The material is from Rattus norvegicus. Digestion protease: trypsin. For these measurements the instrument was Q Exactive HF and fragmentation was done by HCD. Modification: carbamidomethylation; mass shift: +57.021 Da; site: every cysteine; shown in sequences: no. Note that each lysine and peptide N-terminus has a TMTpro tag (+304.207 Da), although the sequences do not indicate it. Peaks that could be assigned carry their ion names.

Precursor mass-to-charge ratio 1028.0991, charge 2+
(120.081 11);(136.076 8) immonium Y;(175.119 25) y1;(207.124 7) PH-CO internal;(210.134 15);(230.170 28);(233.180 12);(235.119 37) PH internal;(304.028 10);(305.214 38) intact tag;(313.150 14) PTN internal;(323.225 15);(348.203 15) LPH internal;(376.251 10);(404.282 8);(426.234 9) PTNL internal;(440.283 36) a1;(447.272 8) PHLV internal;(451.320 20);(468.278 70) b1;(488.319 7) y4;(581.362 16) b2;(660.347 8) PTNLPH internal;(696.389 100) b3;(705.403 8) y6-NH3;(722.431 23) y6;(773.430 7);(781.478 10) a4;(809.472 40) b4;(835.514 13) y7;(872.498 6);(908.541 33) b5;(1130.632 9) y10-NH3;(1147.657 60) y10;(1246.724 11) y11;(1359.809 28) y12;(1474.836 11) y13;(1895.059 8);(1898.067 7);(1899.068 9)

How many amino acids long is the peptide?
Residue count: 15.

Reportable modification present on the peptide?
No modification to report.

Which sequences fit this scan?
* YIDLVPTNLPHLVTR	firm

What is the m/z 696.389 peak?
m/z 696.389 represents b3, namely the first 3 residues (YID), charge 1+.

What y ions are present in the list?
y1, y4, y6, y7, y10, y11, y12 and y13.

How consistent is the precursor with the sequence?
The m/z calculates to 1028.0997, so the error is -0.6 ppm.